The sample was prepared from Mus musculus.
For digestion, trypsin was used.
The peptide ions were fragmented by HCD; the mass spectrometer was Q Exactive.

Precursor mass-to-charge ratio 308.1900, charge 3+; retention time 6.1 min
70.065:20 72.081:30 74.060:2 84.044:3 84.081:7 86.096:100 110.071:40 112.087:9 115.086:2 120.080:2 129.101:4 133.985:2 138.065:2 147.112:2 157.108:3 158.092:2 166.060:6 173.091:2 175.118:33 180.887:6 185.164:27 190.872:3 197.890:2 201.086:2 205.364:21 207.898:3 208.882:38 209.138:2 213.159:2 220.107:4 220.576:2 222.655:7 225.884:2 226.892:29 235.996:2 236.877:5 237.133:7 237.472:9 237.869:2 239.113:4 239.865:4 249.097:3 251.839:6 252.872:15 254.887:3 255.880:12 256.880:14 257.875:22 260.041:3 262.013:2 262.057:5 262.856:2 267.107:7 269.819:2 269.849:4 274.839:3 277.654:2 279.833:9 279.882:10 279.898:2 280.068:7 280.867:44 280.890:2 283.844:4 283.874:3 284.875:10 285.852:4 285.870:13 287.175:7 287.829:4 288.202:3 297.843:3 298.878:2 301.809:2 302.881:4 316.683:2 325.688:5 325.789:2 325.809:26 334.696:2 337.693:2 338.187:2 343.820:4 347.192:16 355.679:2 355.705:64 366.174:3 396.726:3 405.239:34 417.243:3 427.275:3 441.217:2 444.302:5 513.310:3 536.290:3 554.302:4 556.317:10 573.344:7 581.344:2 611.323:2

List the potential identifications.
LVHELRR
Estimated probability: 0.98

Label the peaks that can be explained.
m/z 72.081: imm(V)
m/z 84.044: imm(E-H2O)
m/z 86.096: imm(L/I)
m/z 110.071: imm(H)
m/z 112.087: imm(R-NH3)
m/z 157.108: y1-H2O
m/z 158.092: y1-NH3
m/z 175.118: y1
m/z 185.164: a2
m/z 209.138: int VH-CO
m/z 213.159: b2
m/z 222.655: y3^2
m/z 237.133: int VH
m/z 237.472: y5^3
m/z 239.113: int HE-CO
m/z 249.097: int HE-H2O
m/z 267.107: int HE
m/z 287.175: y4^2
m/z 347.192: y5-NH3^2
m/z 355.705: y5^2
m/z 366.174: int VHE
m/z 396.726: y6-NH3^2
m/z 405.239: y6^2
m/z 427.275: y3-NH3
m/z 444.302: y3
m/z 536.290: int HELR
m/z 556.317: y4-NH3
m/z 573.344: y4